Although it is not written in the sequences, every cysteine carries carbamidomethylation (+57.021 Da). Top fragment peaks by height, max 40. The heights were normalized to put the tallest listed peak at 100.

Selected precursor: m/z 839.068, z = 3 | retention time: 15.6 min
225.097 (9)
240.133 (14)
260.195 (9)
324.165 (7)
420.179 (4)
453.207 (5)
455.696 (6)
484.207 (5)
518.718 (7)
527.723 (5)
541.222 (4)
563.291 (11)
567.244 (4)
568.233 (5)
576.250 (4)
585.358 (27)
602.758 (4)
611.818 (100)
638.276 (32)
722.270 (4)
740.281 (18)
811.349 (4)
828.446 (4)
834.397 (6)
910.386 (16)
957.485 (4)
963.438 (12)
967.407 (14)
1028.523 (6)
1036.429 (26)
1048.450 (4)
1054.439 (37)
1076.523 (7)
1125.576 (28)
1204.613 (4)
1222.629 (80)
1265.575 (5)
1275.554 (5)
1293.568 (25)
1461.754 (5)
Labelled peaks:
| m/z | ion |
|---|---|
| 260.195 | y2 +LK |
| 585.358 | y5 +PVE |
| 828.446 | y7 +QD |
| 957.485 | y8 +E |
| 1028.523 | y9 +A |
| 1125.576 | y10 +P |
| 563.291 | y10²⁺ |
| 1222.629 | y11 +P |
| 611.818 | y11²⁺ |
| 1461.754 | y14 +PAA |
| 225.097 | b2 +SH |
| 324.165 | b3 +V |
| 453.207 | b4 +E |
| 568.233 | b5 +D |
| 740.281 | b7 +GD |
| 420.179 | b8²⁺ +V |
| 910.386 | b9 +A |
| 455.696 | b9²⁺ |
| 967.407 | b10 +G |
| 484.207 | b10²⁺ |
| 1054.439 | b11 +S |
| 527.723 | b11²⁺ |
| 576.250 | b12²⁺ +P |
| 1293.568 | b14 +AA |
| 1204.613 | y11-H2O |
| 722.270 | b7-H2O |
| 1036.429 | b11-H2O |
| 518.718 | b11-H2O²⁺ |
| 567.244 | b12-H2O²⁺ |
| 602.758 | b13-H2O²⁺ |
| 1275.554 | b14-H2O |
| 638.276 | b14-H2O²⁺ |
| 1265.575 | a14 |
| 240.133 | internal PAA |
| 541.222 | internal PAEQD |
Suggested sequence: SHVEDGDVAGSPAAPPAEQDPVELK
Certainty: 0.99
PTMs: none
Elemental formula: C107H167N29O41
Theoretical neutral mass: 2514.1874 Da
Explained intensity: 94%
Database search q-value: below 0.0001
From protein: Ribosome-binding protein 1 (RRBP1, Q28298)
Location: 1392-1416
Species: Canis lupus
Measured neutral mass: 2514.182 Da
Order not fixed by the main ion series: S1-H2, G6-D7, Q19-D20, P21-E23, L24-K25

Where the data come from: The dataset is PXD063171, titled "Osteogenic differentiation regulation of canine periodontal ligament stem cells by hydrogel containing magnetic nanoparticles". The sample was obtained from Canis lupus lupus. Recorded for this sample: material: periodontal ligament stem cells. Digested with trypsin. These spectra were measured on Q Exactive.